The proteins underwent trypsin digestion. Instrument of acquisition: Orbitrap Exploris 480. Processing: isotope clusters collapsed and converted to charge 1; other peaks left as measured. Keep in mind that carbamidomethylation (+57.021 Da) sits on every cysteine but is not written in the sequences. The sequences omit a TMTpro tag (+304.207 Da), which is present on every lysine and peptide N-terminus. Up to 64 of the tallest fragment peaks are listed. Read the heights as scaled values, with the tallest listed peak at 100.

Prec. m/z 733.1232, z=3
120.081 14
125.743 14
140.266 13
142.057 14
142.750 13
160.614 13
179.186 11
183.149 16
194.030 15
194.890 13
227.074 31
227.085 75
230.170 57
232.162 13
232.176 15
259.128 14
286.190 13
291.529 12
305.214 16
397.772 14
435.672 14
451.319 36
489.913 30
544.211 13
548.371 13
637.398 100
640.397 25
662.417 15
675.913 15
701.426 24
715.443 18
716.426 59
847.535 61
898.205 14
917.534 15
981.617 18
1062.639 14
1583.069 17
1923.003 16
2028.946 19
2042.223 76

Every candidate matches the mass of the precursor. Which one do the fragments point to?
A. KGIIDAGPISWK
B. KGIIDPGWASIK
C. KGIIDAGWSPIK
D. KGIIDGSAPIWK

Candidate D.

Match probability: 99%
Fragment ions:
ion	m/z
whole tag	305.21
b2^2+	397.77
y1	451.32
y2	637.40
b7^2+	640.40
b8^2+	675.91
b9-H2O^2+	715.44
y4	847.54